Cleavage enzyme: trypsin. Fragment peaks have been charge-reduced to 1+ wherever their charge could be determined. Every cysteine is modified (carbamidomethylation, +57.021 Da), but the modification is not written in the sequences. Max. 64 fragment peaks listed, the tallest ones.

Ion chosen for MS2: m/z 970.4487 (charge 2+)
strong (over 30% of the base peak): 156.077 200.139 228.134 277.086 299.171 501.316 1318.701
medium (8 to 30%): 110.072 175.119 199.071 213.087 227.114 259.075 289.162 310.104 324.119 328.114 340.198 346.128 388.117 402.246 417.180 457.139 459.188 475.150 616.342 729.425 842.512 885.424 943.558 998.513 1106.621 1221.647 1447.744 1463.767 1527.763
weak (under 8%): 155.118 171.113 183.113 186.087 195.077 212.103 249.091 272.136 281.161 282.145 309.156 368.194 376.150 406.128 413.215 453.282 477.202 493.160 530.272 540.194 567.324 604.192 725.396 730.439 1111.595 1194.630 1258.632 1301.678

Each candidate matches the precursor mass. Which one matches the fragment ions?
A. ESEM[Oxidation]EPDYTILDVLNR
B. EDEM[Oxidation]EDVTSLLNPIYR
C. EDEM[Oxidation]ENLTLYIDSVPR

ESEM[Oxidation]EPDYTILDVLNR (A). Matched b and y ions stand at 14 for A, 1 for B and 1 for C.

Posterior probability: 0.99
Peak assignments: y11 at 1318.70, y4 at 501.32, b3-H2O at 328.11, y9 at 1106.62, y8 at 943.56, y5 at 616.34, y3 at 402.25, b4-H2O at 475.15, y6 at 729.43, y7 at 842.51, y1 at 175.12, y12 at 1447.74, y2 at 289.16, y10 at 1221.65, b2-H2O at 199.07, b3 at 346.13, internal EM[Oxidation]E-H2O at 388.12, internal PDY at 376.15, internal EM[Oxidation]E at 406.13, y11-NH3 at 1301.68, b5-H2O at 604.19, y2-NH3 at 272.14, internal PDYT at 477.20, b4 at 493.16